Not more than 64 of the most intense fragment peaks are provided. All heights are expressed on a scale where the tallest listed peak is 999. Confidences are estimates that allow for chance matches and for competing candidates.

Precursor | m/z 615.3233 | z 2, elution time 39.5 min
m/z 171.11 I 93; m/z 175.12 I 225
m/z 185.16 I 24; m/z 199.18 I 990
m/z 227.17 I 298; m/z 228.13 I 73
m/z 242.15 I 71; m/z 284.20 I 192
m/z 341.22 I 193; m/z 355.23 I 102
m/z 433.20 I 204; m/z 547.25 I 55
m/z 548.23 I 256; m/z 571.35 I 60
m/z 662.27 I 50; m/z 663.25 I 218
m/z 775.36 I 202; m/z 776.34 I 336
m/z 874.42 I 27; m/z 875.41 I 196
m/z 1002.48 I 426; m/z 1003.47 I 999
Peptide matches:
* IIGAVLN[+0.9840]DEQ[+0.9840]R 0.98
Theoretical neutral mass: 1228.6299 Da
Precursor error: +1.7 ppm
Intensity explained: 84%
Cleavages seen: 8 of 10
Order not shown by the fragments: E9-Q10
Assignments:
175.12,y(1)
433.20,y(3)
548.23,y(4)
663.25,y(5)
776.34,y(6)
875.41,y(7)
1003.47,y(9)
227.17,b(2)
284.20,b(3)
355.23,b(4)
199.18,a(2)
171.11,int. IG
228.13,int. GAV
242.15,int. IGA
341.22,int. IGAV

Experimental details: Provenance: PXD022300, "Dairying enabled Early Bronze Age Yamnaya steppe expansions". Proteolytic enzyme: trypsin. MS/MS acquired on Q Exactive HF.